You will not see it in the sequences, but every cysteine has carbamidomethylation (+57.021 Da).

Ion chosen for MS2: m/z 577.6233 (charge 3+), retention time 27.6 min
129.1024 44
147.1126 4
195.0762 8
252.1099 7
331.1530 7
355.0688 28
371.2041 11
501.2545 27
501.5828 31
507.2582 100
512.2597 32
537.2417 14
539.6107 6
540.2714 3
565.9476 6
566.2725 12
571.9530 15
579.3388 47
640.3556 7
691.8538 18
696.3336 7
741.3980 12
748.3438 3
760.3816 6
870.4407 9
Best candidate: NPHNGEVIETKGGNHK (0.99)
PTMs: none; Calculated mass: 1729.8496 Da; Precursor error: -0.9 ppm; Bonds covered: 9 of 15; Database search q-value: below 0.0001; Residues the ladder does not order: N4-V7, G12-H15
Peaks accounted for:
y1	147.1126
y5	512.2597
y6	640.3556
y7	741.3980
y7^2+	371.2041
y8	870.4407
y13^2+	691.8538
y14^2+	760.3816
y14^3+	507.2582
y15^3+	539.6107
b7	748.3438
y1-H2O	129.1024
b2-NH3	195.0762
b3-H2O	331.1530
parent-NH3^3+	571.9530

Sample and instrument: The sample was sourced from Pseudomonas putida KT2440. Sample conditions: strain: PaW85 (KT2440 isogenic); material: whole cells; genotype: wild type; medium: M9 glucose + casamino acids; time: mid-log phase. Enzyme used for proteolysis: trypsin. MS/MS acquired on LTQ Orbitrap XL.